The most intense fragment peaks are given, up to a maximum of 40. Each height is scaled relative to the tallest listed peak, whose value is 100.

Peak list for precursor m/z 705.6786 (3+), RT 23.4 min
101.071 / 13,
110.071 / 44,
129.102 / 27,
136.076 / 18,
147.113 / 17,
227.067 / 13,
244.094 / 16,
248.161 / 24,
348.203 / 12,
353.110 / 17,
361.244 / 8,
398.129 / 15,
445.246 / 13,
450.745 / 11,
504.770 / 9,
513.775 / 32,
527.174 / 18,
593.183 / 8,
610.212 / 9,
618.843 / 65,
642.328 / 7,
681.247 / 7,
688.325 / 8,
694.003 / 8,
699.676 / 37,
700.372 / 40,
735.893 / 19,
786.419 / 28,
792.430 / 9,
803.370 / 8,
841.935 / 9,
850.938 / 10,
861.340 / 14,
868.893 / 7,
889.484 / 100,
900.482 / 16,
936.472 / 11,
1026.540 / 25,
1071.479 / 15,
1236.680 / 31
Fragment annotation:
m/z 147.113: y1
m/z 248.161: y2
m/z 361.244: y3
m/z 792.430: y7
m/z 889.484: y8
m/z 445.246: y8^2
m/z 1026.540: y9
m/z 513.775: y9^2
m/z 1236.680: y11
m/z 618.843: y11^2
m/z 700.372: y12^2
m/z 735.893: y13^2
m/z 786.419: y14^2
m/z 850.938: y15^2
m/z 936.472: y17^2
m/z 244.094: b2
m/z 129.102: y1-H2O
m/z 504.770: y9-H2O^2
m/z 841.935: y15-H2O^2
m/z 227.067: b2-NH3
m/z 398.129: b4-NH3
m/z 527.174: b5-NH3
m/z 861.340: b8-H2O
m/z 1071.479: b10-H2O
m/z 803.370: b15-H2O^2
m/z 868.893: b16-H2O^2
m/z 101.071: a1
m/z 699.676: p-H2O^3
m/z 348.203: int PIH
m/z 642.328: int PSNVMI
m/z 110.071: immonium H
m/z 136.076: immonium Y
Sequence: QDGNETAYPIHPSNVMITK (99%)
Mods: none
Chemical formula: C91H143N25O31S
Theoretical neutral mass: 2114.0103 Da
Error: +1.8 ppm
Intensity explained: 90%
Bonds covered: 12 of 18
Source protein: Large ribosomal subunit protein uL24 (rpl24, Q6LXE2)
Residues: 87-105
Observed mass: 2114.014 Da

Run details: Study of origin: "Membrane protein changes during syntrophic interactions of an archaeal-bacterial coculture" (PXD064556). Species listed for the study: Nitratidesulfovibrio vulgaris str. Hildenborough and Methanococcus maripaludis S2. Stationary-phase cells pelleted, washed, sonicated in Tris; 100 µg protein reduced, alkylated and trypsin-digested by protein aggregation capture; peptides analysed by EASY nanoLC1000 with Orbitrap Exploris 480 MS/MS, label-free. The digesting enzyme was trypsin. Acquisition details: instrument Orbitrap Exploris 480, fragmentation HCD.